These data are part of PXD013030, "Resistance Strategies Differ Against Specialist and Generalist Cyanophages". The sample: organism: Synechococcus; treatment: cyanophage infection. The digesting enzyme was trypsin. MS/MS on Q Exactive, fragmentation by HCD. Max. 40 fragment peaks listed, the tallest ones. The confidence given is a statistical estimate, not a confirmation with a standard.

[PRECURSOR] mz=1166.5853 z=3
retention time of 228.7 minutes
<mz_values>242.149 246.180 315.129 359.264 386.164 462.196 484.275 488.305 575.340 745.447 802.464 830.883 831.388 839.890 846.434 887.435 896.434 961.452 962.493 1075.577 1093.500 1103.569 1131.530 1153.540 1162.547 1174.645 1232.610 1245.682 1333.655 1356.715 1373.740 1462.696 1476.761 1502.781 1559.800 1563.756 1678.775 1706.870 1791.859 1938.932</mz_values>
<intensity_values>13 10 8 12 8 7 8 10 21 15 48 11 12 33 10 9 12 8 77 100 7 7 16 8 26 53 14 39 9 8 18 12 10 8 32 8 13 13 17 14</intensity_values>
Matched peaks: y2 +VK at 246.180, y3 +L at 359.264, y4 +E at 488.305, y5 +S at 575.340, y7 +GL at 745.447, y8 +G at 802.464, y9 +C(cam) at 962.493, y10 +L at 1075.577, y11 +V at 1174.645, y12 +A at 1245.682, y13 +Q at 1373.740, y14 +E at 1502.781, y15 +G at 1559.800, y16 +F at 1706.870, b3 +AGI at 242.149, b5 +LE at 484.275, b8 +TNF at 846.434, b10 +KE at 1103.569, b11 +E at 1232.610, b12 +T at 1333.655, b13 +E at 1462.696, b14 +T at 1563.756, b15 +D at 1678.775, b15^2 at 839.890, b16 +L at 1791.859, b16^2 at 896.434, b17 +F at 1938.932, b21^2 at 1162.547, y13-NH3 at 1356.715, b15-H2O^2 at 830.883, b16-H2O^2 at 887.435, b17-NH3^2 at 961.452, b21-H2O^2 at 1153.540, internal GEQ at 315.129, internal GEQA at 386.164, internal FGEQ at 462.196, b15-H2O^2 13C at 831.388
Best candidate: AGILETNFKEETETDLFGEQAVLC(cam)GGLSELVK 0.99
PTMs: carbamidomethylation on C24; Calculated mass: 3496.7283 Da; Precursor error: +1.6 ppm; Explained intensity: 96%; Bonds covered: 23 of 31; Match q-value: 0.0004